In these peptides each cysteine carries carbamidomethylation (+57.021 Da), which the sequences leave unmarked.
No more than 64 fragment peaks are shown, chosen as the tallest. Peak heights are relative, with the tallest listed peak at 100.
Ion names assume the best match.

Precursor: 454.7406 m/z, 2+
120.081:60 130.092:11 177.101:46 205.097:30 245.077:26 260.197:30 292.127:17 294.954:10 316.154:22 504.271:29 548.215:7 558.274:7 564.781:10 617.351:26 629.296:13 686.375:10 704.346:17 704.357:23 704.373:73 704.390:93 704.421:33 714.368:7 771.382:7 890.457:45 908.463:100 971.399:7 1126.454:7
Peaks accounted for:
704.390 y6
120.081 imm F
177.101 a2
205.097 b2
260.197 y2
504.271 y4
245.077 internal-DE
617.351 y5
292.127 b3
686.375 y6-H2O
Top candidate: GFSLDEIK [very high]
Chemical formula: C41H65N9O14
Calculated mass: 907.4651 Da
Matched intensity: 48%
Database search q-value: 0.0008
Neutral mass: 907.467 Da
Order not shown by the fragments: G1-F2, D5-E6, I7-K8

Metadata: Digestion enzyme: trypsin.